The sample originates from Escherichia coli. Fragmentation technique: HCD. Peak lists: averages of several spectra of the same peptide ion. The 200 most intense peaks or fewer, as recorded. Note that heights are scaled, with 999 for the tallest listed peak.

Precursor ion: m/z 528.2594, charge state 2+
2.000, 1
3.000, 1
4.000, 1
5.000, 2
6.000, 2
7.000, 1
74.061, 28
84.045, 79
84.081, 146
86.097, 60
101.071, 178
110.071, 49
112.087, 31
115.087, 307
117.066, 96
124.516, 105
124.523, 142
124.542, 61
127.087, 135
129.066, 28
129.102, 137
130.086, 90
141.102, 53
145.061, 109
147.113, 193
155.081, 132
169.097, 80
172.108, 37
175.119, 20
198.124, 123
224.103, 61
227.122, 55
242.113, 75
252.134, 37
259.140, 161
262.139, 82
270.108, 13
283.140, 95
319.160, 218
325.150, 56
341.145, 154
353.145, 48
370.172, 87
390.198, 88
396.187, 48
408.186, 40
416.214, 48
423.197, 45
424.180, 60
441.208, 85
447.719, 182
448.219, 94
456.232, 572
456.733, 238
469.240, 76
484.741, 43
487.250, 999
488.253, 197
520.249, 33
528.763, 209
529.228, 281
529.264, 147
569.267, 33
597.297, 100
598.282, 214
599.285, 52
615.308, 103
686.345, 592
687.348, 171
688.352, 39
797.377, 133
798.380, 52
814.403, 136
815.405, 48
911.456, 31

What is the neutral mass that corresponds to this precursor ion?
1054.504 Da, from (m/z − 1.00728) × 2.

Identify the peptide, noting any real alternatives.
SGPQAQPAGDK - secure

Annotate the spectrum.
ion	m/z
y5	487.250
y7	686.345
y9 2+	456.232
y9 2+ isotope	456.733
y3	319.160
y6-NH3	598.282
y5 isotope	488.253
y1	147.113
y9-NH3 2+	447.719
Imm-Q	101.071
y7 isotope	687.348
internal PAGD	341.145
Imm-K-NH3	84.081
y1-H2O	129.102
y8	814.403
internal GP-CO	127.087
y8-NH3	797.377
internal GP	155.081
b2	145.061
y6	615.308
y6-H2O	597.297
a2	117.066
internal GPQ	283.140
y9-NH3 2+ isotope	448.219
y1-NH3	130.086
y4	390.198
b4	370.172
b5	441.208
y2	262.139
internal PA	169.097
Imm-Q-NH3	84.045
y5-H2O	469.240
b3	242.113
b3-H2O	224.103
b5-NH3	424.180
internal PA-CO	141.102
y8-NH3 isotope	798.380
y6-NH3 isotope	599.285
b4-NH3	353.145
y8 isotope	815.405
b5-H2O	423.197
y10 2+	484.741
y7 2nd isotope	688.352
b6	569.267
y9	911.456
internal AG	129.066

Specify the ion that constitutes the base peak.
m/z 487.250 corresponds to y5, i.e. the last 5 residues (PAGDK), charge 1+.

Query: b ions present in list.
b2, b3, b4, b5 and b6.